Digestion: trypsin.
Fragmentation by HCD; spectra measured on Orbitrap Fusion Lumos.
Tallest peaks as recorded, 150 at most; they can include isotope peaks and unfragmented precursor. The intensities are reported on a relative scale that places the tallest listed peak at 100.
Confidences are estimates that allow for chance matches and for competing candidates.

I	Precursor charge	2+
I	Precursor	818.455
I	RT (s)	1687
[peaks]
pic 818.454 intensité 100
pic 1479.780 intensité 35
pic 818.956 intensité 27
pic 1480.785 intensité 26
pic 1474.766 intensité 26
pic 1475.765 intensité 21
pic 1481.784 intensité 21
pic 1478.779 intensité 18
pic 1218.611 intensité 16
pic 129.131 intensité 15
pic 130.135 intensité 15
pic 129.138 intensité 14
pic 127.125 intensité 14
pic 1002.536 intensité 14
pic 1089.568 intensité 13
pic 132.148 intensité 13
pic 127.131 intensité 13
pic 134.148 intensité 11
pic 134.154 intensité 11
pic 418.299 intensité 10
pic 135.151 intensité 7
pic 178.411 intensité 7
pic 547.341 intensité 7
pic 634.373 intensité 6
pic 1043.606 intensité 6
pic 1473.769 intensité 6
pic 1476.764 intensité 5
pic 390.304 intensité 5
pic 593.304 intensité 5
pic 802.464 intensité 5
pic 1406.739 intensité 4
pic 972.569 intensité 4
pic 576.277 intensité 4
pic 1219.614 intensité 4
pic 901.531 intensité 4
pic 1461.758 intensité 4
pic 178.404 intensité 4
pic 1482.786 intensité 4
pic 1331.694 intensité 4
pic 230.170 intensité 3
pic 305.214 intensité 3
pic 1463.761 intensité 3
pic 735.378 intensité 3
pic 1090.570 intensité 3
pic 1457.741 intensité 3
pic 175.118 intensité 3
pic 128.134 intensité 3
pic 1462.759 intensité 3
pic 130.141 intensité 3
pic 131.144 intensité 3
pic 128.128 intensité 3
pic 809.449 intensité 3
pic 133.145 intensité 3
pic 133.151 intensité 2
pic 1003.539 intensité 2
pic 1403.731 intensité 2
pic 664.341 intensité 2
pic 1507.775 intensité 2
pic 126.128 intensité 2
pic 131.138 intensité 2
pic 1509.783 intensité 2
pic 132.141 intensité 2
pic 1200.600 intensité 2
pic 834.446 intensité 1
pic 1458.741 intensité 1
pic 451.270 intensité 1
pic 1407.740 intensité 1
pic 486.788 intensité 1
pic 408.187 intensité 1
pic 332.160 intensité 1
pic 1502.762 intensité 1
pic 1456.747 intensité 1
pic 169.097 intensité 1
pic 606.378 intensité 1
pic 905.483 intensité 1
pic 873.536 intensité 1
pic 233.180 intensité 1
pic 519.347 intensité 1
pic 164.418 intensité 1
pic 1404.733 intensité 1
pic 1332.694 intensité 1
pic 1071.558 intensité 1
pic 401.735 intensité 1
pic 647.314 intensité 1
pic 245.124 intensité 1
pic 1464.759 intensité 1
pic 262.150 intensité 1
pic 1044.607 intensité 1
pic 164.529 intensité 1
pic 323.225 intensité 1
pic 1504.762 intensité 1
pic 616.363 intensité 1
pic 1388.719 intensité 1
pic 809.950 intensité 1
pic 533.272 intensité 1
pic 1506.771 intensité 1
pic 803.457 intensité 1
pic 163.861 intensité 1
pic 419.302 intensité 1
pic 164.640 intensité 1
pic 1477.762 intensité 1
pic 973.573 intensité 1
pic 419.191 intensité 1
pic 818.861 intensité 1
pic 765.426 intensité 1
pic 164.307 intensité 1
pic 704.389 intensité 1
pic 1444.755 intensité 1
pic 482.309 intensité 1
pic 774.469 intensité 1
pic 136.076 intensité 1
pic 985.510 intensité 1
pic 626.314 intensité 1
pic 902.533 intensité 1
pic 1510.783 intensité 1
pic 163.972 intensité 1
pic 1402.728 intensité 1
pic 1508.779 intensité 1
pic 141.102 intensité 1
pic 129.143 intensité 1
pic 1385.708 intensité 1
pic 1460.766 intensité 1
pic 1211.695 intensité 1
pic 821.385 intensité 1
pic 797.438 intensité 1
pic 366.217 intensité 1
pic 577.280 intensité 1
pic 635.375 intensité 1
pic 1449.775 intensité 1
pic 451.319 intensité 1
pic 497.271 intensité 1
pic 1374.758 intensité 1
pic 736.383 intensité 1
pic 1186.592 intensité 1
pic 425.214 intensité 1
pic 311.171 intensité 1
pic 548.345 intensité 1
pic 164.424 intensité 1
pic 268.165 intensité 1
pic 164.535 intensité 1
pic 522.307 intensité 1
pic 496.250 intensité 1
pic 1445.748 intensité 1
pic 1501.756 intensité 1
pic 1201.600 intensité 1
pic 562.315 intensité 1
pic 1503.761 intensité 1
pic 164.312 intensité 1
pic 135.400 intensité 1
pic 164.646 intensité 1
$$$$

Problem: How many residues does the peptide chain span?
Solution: It contains 13 residues.

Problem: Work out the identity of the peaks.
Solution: y1 +R at 175.118, y2 +S at 262.150, y3 +Y at 425.214, y4 +A at 496.250, y5 +P at 593.304, y6 +A at 664.341, y7 +A at 735.378, y8 +V at 834.446, y9 +A at 905.483, y10 +P at 1002.536, y11 +S at 1089.568, y12 +E at 1218.611, b1 +[+304.2071]-I at 418.299, b2 +E at 547.341, b3 +S at 634.373, b5 +PA at 802.464, b6 +V at 901.531, b7 +A at 972.569, b8 +A at 1043.606, b10 +PA at 1211.695, b11 +Y at 1374.758, y2-NH3 at 245.124, y3-NH3 at 408.187, y5-NH3 at 576.277, y6-NH3 at 647.314, y10-NH3 at 985.510, y11-H2O at 1071.558, y12-H2O at 1200.600, b3-H2O at 616.363, a1 at 390.304, a2 at 519.347, a3 at 606.378, a5 at 774.469, a6 at 873.536, p-H2O++ at 809.449, p++ at 818.454, int(PA-CO) at 141.102, int(PA) at 169.097, int(PAV) at 268.165, int(AAPA) at 311.171, int(PAY) at 332.160, int(PAYS) at 419.191, imm Y at 136.076, intact tag at 305.214, reporter ion at 126.128, reporter ion at 127.125, reporter ion at 127.131, reporter ion at 128.128, reporter ion at 128.134, reporter ion at 129.131, reporter ion at 129.138, reporter ion at 129.143, reporter ion at 130.135, reporter ion at 130.141, reporter ion at 131.138, reporter ion at 131.144, reporter ion at 132.141, reporter ion at 132.148, reporter ion at 133.145, reporter ion at 133.151, reporter ion at 134.148, reporter ion at 134.154, reporter ion at 135.151, b1 isotope at 419.302, b2 isotope at 548.345, y5-NH3 isotope at 577.280, b3 isotope at 635.375, y7 isotope at 736.383, p-H2O++ isotope at 809.950, p++ isotope at 818.956, b6 isotope at 902.533, b7 isotope at 973.573, y10 isotope at 1003.539, b8 isotope at 1044.607, y11 isotope at 1090.570, y12-H2O isotope at 1201.600, y12 isotope at 1219.614

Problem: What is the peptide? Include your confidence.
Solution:
1. [+304.2071]-IESPAVAAPAYSR: near certain

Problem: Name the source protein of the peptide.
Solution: Heat shock protein beta-1 (HSPB1, P04792), residues 63 to 75.